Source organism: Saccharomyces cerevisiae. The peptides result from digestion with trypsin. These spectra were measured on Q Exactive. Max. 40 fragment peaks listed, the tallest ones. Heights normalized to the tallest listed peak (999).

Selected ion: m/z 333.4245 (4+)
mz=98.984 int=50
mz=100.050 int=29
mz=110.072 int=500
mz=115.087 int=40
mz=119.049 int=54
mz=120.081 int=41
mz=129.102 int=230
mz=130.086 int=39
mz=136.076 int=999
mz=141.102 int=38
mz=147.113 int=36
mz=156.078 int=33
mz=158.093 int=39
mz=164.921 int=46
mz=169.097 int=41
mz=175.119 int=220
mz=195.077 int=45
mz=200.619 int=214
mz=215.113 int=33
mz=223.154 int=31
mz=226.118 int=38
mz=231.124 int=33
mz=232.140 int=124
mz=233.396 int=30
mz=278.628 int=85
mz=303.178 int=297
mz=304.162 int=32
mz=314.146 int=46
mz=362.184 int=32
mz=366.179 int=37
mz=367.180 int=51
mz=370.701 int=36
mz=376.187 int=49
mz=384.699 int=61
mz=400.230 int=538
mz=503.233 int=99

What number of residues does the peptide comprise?
Its length is 11 residues.

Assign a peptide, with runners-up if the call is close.
KHHIDHYPAGR, very high

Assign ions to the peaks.
136.076  imm(Y)
400.230  y4
110.072  imm(H)
303.178  y3
175.119  y1
200.619  y4++
232.140  y2
503.233  int HHID
384.699  b6++
376.187  b6-NH3++
169.097  int PA
158.093  y1-NH3
141.102  int PA-CO
226.118  int PAG
366.179  int HID
215.113  y2-NH3

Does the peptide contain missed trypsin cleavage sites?
Yes; the enzyme missed 1, after K1.